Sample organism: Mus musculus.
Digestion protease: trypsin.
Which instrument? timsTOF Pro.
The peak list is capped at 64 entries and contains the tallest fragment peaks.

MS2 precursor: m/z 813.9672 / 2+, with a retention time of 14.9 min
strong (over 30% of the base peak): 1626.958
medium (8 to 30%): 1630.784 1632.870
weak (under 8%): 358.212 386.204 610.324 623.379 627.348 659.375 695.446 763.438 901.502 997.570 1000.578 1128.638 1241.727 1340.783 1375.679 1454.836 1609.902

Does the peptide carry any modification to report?
No, none.

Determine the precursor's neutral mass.
1625.920 Da, calculated as (m/z − 1.00728) × 2.

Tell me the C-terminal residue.
Residue: lysine (K).

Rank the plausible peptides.
1. TANVLGAVNKPLSSAGK (high)

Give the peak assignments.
{"358.212": "a4", "386.204": "b4", "610.324": "b7-NH3", "627.348": "b7", "659.375": "y7", "763.438": "y16 2+", "901.502": "y9", "1000.578": "y10", "1128.638": "y12", "1241.727": "y13", "1340.783": "y14", "1454.836": "y15"}

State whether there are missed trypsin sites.
None present.